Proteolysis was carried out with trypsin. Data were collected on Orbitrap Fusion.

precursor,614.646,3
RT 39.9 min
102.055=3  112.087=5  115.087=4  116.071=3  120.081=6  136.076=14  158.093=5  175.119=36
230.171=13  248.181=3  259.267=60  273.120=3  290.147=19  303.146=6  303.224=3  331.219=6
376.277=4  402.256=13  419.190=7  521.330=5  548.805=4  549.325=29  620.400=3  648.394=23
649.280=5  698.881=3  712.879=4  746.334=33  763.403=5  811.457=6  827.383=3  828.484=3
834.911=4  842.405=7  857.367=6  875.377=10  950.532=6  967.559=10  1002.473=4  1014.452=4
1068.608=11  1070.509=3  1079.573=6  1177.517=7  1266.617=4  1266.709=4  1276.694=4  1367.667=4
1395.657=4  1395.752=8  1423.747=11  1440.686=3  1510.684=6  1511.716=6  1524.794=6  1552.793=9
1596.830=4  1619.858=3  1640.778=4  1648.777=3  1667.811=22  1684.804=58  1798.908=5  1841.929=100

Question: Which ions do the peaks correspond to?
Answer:
| m/z | ion |
|---|---|
| 1841.929 | prec |
| 175.119 | y1 |
| 746.334 | y6 |
| 549.325 | b3 |
| 648.394 | b4 |
| 1667.811 | b12 |
| 290.147 | y2 |
| 136.076 | immonium Y |
| 230.171 | whole tag |
| 402.256 | b2 |
| 1423.747 | b10 |
| 967.559 | b6 |
| 875.377 | y7 |
| 1552.793 | b11 |
| 1395.752 | a10 |
| 419.190 | y3 |
| 1177.517 | y9-NH3 |
| 1524.794 | a11 |
| 1511.716 | y12 |
| 857.367 | y7-H2O |
| 120.081 | immonium F |
| 950.532 | b6-NH3 |
| 1079.573 | b7-NH3 |
| 811.457 | b5 |
| 331.219 | b1 |
| 158.093 | y1-NH3 |
| 649.280 | y5 |
| 521.330 | a3 |
| 112.087 | immonium R-NH3 |
| 1014.452 | y8-NH3 |
| 1276.694 | b9-H2O |
| 548.805 | b7++ |
| 620.400 | a4 |
| 273.120 | y2-NH3 |
| 303.224 | a1 |
| 102.055 | immonium E |
| 1440.686 | y11 |

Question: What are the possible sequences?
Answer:
1. (tmt)-TAFVYREPTEEDR - very strong, 99%

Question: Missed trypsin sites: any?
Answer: The sequence shows 1: after R6.

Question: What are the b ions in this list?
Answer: b1, b2, b3, b4, b5, b6, b7, b10, b11 and b12.

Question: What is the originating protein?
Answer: Flavohemoprotein (hmp, P49852), residues 319 to 331.